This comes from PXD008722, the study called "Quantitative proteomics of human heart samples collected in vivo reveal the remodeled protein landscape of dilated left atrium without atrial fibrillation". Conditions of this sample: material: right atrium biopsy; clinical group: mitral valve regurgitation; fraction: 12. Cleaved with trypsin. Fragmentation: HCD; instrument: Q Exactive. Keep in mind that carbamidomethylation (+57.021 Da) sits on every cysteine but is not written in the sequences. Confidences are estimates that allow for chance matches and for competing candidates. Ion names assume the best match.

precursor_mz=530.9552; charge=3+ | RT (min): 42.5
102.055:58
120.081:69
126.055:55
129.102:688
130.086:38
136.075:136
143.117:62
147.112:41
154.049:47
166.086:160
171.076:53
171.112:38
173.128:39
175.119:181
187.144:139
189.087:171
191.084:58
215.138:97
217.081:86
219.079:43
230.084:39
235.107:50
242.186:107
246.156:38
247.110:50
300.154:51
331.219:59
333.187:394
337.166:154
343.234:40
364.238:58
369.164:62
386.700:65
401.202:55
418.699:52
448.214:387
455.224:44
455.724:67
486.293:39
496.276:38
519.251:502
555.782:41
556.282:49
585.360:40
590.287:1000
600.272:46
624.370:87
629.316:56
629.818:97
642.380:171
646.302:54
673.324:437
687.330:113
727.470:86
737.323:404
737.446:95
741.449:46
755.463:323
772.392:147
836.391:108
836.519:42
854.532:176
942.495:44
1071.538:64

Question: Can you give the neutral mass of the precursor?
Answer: First m/z − 1.00728, then × 3: 1589.844 Da.

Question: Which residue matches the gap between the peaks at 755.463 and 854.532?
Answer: Taking the difference yields 99.069, in agreement with valine (V), residue mass 99.068.

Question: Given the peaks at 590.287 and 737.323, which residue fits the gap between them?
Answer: The gap comes to 147.036. The residue that fits is methionine (M) with oxidation, residue mass 147.035.

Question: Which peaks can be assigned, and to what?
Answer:
| m/z | ion |
|---|---|
| 175.119 | y1 |
| 246.156 | y2 |
| 333.187 | y3 |
| 448.214 | y4 |
| 519.251 | y5 |
| 590.287 | y6 |
| 737.323 | y7 |
| 369.164 | y7++ |
| 836.391 | y8 |
| 418.699 | y8++ |
| 242.186 | b2 |
| 343.234 | b3 |
| 585.360 | b5 |
| 642.380 | b6 |
| 755.463 | b7 |
| 854.532 | b8 |
| 673.324 | y7-CH4SO |
| 337.166 | y7-CH4SO++ |
| 772.392 | y8-CH4SO |
| 386.700 | y8-CH4SO++ |
| 942.495 | y10-CH4SO |
| 1071.538 | y11-CH4SO |
| 624.370 | b6-H2O |
| 836.519 | b8-H2O |
| 727.470 | a7 |
| 143.117 | internal GI-CO |
| 171.112 | internal GI |
| 187.144 | internal TI-CO |
| 191.084 | internal M(+15.99)A-CO |
| 215.138 | internal TI |
| 219.079 | internal M(+15.99)A |
| 247.110 | internal VM(+15.99) |
| 300.154 | internal IEG |
| 401.202 | internal TIEG |
| 102.055 | immonium E |

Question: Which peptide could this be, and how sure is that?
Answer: LKTIEGIVM(+15.99)AADSAR
Reliability: 98%

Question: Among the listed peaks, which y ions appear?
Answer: y1, y2, y3, y4, y5, y6, y7 and y8.